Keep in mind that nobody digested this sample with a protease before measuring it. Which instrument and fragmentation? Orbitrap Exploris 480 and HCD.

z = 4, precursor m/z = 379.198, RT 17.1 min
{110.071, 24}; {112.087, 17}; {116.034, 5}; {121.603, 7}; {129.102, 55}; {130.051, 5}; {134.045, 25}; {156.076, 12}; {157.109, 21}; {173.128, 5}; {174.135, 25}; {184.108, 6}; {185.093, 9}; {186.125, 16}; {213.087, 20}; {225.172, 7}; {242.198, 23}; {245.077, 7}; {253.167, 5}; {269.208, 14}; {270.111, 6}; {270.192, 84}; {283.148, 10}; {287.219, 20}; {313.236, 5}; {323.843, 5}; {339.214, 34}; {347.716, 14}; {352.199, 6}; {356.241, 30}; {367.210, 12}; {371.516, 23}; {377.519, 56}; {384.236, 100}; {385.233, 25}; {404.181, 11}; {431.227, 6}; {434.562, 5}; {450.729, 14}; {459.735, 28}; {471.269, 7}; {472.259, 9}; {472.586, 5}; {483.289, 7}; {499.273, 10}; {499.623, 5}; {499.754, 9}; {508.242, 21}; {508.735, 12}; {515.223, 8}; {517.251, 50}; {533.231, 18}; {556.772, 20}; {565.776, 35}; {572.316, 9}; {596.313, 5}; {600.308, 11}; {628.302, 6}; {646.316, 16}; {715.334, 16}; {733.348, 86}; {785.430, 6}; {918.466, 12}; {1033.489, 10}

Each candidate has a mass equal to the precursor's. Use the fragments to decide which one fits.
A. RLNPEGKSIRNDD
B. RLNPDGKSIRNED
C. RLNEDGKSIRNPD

RLNPDGKSIRNED, choice B.

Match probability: 0.99
Labelled peaks: 134.05 is y1 +D, 533.23 is y4 +RNE, 646.32 is y5 +I, 733.35 is y6 +S, 431.23 is y7++ +K, 918.47 is y8 +G, 459.74 is y8++, 1033.49 is y9 +D, 517.25 is y9++, 565.78 is y10++ +P, 377.52 is y10+++, 270.19 is b2 +RL, 384.24 is b3 +N, 596.31 is b5 +PD, 116.03 is y1-H2O, 245.08 is y2-H2O, 515.22 is y4-H2O, 628.30 is y5-H2O, 715.33 is y6-H2O, 450.73 is y8-H2O++, 508.24 is y9-H2O++, 508.74 is y9-NH3++, 556.77 is y10-H2O++, 253.17 is b2-NH3, 367.21 is b3-NH3, 184.11 is b3-NH3++, 242.20 is a2, 356.24 is a3, 185.09 is internal PD-CO, 186.13 is internal GK, 213.09 is internal PD, 270.11 is internal PDG, 471.27 is internal SIRN, 112.09 is R-NH3 immonium